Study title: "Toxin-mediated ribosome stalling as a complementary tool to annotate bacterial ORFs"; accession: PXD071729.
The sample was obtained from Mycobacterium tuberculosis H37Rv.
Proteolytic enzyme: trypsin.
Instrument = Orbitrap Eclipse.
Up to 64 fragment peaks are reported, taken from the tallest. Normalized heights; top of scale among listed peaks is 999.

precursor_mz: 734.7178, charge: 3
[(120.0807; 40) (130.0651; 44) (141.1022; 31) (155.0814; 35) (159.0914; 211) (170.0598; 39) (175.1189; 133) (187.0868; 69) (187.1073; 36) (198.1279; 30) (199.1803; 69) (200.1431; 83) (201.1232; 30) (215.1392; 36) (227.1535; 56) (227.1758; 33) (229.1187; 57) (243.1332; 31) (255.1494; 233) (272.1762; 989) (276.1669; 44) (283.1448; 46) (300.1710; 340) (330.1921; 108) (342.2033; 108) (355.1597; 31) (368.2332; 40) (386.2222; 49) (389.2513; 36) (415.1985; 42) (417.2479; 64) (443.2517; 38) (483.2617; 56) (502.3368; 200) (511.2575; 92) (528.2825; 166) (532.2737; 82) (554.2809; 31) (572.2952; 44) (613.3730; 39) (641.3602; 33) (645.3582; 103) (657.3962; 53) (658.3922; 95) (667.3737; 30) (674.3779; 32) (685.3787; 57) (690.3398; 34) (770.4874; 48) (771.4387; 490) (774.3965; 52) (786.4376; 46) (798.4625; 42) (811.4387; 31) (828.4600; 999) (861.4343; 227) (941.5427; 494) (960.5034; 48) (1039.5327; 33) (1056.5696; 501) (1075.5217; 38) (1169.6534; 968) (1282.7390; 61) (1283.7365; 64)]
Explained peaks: y1 175.1189; a2 199.1803; b2 227.1758; y3 417.2479; b4 443.2517; y4 532.2737; y5 645.3582; b6-H2O 667.3737; b6 685.3787; y6 774.3965; b7 798.4625; y7 861.4343; y8 960.5034; y9 1075.5217
Best match: ILTDIELLDTDVSELDLER
Assignment confidence: 85%
Runners-up: another sequence or form 15%
Elemental formula: C95H160N22O37
Share of listed intensity explained: 12%
Bond coverage: 12 of 18
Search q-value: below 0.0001
Neutral mass: 2201.132 Da
Order not shown by the fragments: T3-D4, I5-E6, L8-T10, L17-E18
Another precursor seems to contribute: WILDLGPGDILTR, 2+, precursor 734.91. Ions: y2 276.1669; b2 300.1710; y3 389.2513; y4 502.3368; b4 528.2825; y7 771.4387; y8 828.4600; y9 941.5427; y10 1056.5696; y11 1169.6534; y12 1282.7390